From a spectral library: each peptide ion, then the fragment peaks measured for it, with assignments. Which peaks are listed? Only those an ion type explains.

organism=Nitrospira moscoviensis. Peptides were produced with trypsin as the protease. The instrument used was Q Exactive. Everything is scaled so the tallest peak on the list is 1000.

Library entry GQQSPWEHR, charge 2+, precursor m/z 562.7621
[101.0707,486] [Q immonium]
[110.0709,1000] [H immonium]
[112.0865,113] [R-NH3 immonium]
[158.0923,137] [a2]
[169.0601,253] [b2-NH3]
[175.1179,731] [y1]
[186.0857,465] [b2]
[312.1764,308] [y2]
[314.1441,95] [b3]
[627.3021,109] [y4]
[724.3522,511] [y5]
[811.3745,139] [y6]
Assignment confidence: high

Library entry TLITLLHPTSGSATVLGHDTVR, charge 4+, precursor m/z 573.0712
[171.1130,49] [int LG]
[173.1290,73] [int TV-CO]
[175.1196,211] [y1]
[187.1447,1000] [a2]
[197.1294,56] [b2-H2O]
[199.1084,50] [int PT]
[201.1241,81] [int TV]
[215.1396,296] [b2]
[235.1207,66] [int HP]
[251.1501,52] [int LH]
[310.2133,87] [b3-H2O]
[314.1657,62] [y5++]
[328.2227,50] [b3]
[342.6766,66] [y6++]
[375.2359,77] [y3]
[465.2821,45] [int TLLH]
[490.2641,92] [y4]
[627.3231,71] [y5]
[684.3436,321] [y6]
[740.3755,39] [y15-H2O++]
[749.3903,69] [y15++]
[797.4281,241] [y7]
[896.5012,65] [y8]
[997.5432,58] [y9]
[1299.6829,43] [y13]
Assignment confidence: high

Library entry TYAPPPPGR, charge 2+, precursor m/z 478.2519
[70.0656,647] [P immonium]
[74.0604,72] [a1]
[136.0750,346] [Y immonium]
[141.1016,233] [int AP-CO]
[169.0961,192] [int AP]
[175.1184,202] [y1]
[195.1120,87] [int PP]
[213.6260,149] [y4++]
[237.1222,1000] [a2]
[262.1516,579] [y5++]
[265.1169,437] [b2]
[310.6778,694] [y6++]
[329.1919,92] [y3]
[426.2442,394] [y4]
[523.2974,727] [y5]
[620.3483,471] [y6]
[691.3846,210] [y7]
Assignment confidence: high